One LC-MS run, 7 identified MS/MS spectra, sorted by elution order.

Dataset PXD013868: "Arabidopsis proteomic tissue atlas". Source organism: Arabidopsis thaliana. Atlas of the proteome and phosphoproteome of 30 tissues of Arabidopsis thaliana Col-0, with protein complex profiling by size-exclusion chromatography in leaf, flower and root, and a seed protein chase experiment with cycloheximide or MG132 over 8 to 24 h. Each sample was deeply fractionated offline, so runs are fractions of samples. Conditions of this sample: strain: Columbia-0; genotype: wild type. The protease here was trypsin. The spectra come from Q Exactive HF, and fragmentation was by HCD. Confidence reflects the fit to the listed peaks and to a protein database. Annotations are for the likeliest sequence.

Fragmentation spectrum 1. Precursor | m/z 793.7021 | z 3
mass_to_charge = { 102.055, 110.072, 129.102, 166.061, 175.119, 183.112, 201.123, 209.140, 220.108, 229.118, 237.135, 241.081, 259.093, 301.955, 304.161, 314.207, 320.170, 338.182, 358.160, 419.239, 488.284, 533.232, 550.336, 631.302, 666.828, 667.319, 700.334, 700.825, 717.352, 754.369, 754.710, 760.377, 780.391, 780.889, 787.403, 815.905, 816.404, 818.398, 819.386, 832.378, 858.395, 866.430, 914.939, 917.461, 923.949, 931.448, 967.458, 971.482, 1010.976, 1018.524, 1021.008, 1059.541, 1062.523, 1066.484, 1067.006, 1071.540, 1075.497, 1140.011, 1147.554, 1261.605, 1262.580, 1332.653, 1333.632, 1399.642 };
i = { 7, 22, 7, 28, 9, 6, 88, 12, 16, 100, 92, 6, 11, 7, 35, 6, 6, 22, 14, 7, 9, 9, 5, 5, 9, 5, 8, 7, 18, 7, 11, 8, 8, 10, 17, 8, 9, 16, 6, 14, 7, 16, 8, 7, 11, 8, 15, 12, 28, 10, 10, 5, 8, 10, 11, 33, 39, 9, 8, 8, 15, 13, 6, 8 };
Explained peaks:
y1	175.119
y2	304.161
y4	533.232
y6	717.352
y7	832.378
y8	931.448
y9	1059.541
y11	1261.605
y11(2+)	631.302
y12(2+)	666.828
y14(2+)	780.391
y15(2+)	815.905
y16(2+)	866.430
y17(2+)	923.949
y18(2+)	967.458
y19(2+)	1010.976
y20(2+)	1075.497
y21(2+)	1140.011
b2	229.118
b3	358.160
y20-H2O(2+)	1066.484
a2	201.123
internal-EE-H2O	241.081
internal-EE	259.093
imm(E)	102.055
y14(2+) isotope	780.889
y15(2+) isotope	816.404
Best candidate: VEESSDTANIASDKVDAINDER isolated at M+1 (confidence 99%)
Modified residues: none

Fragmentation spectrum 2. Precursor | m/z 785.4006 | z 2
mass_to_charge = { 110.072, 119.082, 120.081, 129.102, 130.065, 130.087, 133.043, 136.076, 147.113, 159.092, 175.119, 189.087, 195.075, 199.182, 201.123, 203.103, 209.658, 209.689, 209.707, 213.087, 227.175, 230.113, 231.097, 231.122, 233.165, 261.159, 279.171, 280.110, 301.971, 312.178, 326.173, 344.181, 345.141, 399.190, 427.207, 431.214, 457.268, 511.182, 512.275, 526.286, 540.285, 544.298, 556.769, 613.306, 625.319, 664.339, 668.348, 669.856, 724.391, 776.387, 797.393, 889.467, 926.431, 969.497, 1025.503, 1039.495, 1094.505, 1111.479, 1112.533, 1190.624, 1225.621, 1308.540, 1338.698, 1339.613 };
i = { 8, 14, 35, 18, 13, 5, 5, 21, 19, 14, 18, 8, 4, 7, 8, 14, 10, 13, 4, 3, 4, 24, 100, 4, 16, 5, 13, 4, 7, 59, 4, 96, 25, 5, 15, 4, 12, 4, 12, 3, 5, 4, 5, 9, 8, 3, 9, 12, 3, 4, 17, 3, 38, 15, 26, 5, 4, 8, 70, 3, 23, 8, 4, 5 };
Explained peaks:
y1	175.119
y2	312.178
y3	427.207
y4	540.285
y5	668.348
y6	797.393
y7	926.431
y8	1025.503
y9	1112.533
y9(2+)	556.769
y10	1225.621
y10(2+)	613.306
y11	1338.698
y11(2+)	669.856
b2	231.097
b3	344.181
b4	457.268
b5	544.298
b2-H2O	213.087
b3-H2O	326.173
b5-H2O	526.286
a2	203.103
p-NH3(2+)	776.387
internal-LL-CO	199.182
internal-LS	201.123
internal-LL	227.175
imm(H)	110.072
Best candidate: TELLSVEEQIDHR isolated at M+1 (confidence 99%)
Modified residues: none

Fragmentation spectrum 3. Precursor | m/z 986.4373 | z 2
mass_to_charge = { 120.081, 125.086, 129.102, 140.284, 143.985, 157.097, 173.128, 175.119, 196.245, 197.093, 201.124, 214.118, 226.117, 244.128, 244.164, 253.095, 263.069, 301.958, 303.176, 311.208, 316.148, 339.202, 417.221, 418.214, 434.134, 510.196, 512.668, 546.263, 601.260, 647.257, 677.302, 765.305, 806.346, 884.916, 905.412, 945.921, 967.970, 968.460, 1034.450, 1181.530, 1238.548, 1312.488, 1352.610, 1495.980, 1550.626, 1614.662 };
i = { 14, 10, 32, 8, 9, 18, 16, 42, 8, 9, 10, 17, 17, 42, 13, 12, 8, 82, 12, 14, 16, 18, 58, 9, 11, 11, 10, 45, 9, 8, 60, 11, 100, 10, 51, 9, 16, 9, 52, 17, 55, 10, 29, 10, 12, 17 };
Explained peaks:
y1	175.119
y2	303.176
y3	417.221
y4	546.263
y5	677.302
y6	806.346
y7	905.412
y8	1034.450
y9	1181.530
y10	1238.548
y11	1352.610
y13	1614.662
b2	157.097
b3	244.128
b3-H2O	226.117
b4-H2O	339.202
b6-H2O	601.260
a2	129.102
internal-SI-CO	173.128
internal-SI	201.124
internal-DM(ox)	263.069
internal-SID	316.148
internal-DM(ox)NG	434.134
imm(F)	120.081
Best candidate: GVSIDM(ox)NGFEVEMENQR isolated at M+1 (confidence 99%)
Modified residues: oxidation on M6

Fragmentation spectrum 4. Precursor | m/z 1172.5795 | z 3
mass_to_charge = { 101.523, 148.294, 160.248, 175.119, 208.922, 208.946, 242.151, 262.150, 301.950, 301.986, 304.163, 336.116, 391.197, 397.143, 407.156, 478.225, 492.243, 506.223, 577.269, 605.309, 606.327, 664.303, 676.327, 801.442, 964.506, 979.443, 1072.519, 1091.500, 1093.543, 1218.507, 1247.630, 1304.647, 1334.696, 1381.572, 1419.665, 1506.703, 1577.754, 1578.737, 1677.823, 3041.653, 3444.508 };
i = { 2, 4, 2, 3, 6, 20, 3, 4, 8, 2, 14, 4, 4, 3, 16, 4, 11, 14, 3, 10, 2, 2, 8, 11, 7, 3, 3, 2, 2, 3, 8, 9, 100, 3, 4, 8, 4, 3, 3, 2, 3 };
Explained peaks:
y1	175.119
y2	262.150
y3	391.197
y4	492.243
y7	801.442
y8	964.506
y9	1093.543
y11	1247.630
y12	1304.647
y13	1419.665
y14	1506.703
y15	1577.754
y21(2+)	1091.500
internal-DGY	336.116
internal-DGYA	407.156
Best candidate: APDPLPPYPASVKDGYAVVASDGPGEYPVITESR isolated at M+1 (confidence 90%)
Modified residues: none

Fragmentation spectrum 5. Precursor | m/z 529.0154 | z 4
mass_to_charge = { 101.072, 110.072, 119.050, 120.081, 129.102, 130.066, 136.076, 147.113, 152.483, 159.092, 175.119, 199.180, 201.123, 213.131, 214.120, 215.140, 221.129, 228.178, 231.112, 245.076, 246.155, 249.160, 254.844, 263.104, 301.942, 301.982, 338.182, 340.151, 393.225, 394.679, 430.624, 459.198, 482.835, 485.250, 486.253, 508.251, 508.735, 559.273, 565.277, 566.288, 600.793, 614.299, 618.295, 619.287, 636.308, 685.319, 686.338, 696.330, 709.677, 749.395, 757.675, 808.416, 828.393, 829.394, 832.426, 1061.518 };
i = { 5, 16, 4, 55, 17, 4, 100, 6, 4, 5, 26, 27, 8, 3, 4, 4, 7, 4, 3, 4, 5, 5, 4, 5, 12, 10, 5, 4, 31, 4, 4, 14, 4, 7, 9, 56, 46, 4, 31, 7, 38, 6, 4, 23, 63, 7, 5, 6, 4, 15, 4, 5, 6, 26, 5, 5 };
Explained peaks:
y1	175.119
y2	246.155
y3	393.225
y4	508.251
y5	636.308
y6	749.395
b6(2+)	394.679
b7(2+)	459.198
b8(2+)	508.735
b9(2+)	565.277
b10(2+)	600.793
y5-H2O	618.295
y5-NH3	619.287
internal-DF	263.104
imm(Q)	101.072
imm(H)	110.072
imm(F)	120.081
imm(Y)	136.076
Best candidate: RYPSHM(ox)EVLAYLQDFAR isolated at M+1 (confidence 98%)
Modified residues: oxidation on M6

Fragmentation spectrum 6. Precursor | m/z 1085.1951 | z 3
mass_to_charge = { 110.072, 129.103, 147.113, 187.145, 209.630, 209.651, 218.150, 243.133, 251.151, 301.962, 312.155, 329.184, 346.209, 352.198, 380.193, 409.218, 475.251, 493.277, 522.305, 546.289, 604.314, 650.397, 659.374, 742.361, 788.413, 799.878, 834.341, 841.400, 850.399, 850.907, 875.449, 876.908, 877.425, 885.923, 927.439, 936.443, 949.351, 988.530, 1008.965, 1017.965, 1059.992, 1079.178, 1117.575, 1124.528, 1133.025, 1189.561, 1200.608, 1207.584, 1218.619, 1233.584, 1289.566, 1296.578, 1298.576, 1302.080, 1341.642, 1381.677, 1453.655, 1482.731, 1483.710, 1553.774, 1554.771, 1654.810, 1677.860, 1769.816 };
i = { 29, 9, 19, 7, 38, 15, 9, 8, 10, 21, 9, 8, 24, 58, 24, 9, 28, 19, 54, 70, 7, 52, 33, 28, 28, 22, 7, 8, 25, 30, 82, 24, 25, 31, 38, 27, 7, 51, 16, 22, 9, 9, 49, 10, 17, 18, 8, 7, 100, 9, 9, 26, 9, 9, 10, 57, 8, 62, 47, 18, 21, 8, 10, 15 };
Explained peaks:
y1	147.113
y2	218.150
y3	346.209
y4	475.251
y5	546.289
y6	659.374
y7	788.413
y8	875.449
y9	988.530
y10	1117.575
y11	1218.619
y12	1381.677
y13	1482.731
y14	1553.774
y15	1654.810
y16	1769.816
y23(2+)	1302.080
b3	352.198
b4	409.218
b5	522.305
b6	650.397
b11(2+)	604.314
b13	1483.710
b13(2+)	742.361
b14(2+)	799.878
b15(2+)	850.399
b16(2+)	885.923
b17(2+)	936.443
b18(2+)	1017.965
b20(2+)	1133.025
b21(2+)	1189.561
y1-H2O	129.103
y3-NH3	329.184
y11-H2O	1200.608
b15-H2O(2+)	841.400
b16-H2O(2+)	876.908
b17-H2O(2+)	927.439
b18-H2O(2+)	1008.965
b19-NH3(2+)	1059.992
b20-NH3(2+)	1124.528
a2	187.145
p-NH3(3+)	1079.178
internal-EL	243.133
internal-LH	251.151
imm(H)	110.072
b15(2+) isotope	850.907
y14 isotope	1554.771
Best candidate: TLHGLKPPESM(ox)FEDTATYTELSEIAEQAK isolated at M+1 (confidence 98%)
Modified residues: oxidation on M11

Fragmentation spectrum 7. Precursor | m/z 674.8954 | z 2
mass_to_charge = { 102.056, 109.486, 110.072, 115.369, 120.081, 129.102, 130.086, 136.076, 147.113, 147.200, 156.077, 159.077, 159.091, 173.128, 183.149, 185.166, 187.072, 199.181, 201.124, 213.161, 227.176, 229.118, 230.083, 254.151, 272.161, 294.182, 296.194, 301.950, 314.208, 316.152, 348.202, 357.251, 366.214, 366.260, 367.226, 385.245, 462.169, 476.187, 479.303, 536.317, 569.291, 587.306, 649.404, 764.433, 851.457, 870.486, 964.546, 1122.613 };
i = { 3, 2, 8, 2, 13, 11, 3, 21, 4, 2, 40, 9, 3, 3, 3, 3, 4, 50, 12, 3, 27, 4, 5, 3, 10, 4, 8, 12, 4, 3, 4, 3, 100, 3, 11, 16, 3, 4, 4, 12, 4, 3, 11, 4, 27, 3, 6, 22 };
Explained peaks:
y1	156.077
y3	366.214
y4	479.303
y5	536.317
y6	649.404
y7	764.433
y8	851.457
y9	964.546
y11	1122.613
b2	227.176
b3	314.208
b4	385.245
b9	870.486
y3-H2O	348.202
b3-H2O	296.194
a2	199.181
a4	357.251
internal-SA	159.077
internal-LS-CO	173.128
internal-LS	201.124
internal-DL	229.118
internal-LSA-H2O	254.151
internal-LSA	272.161
internal-LSD	316.152
imm(H)	110.072
Best candidate: ILSALSDLGIPIH (confidence 99%)
Modified residues: none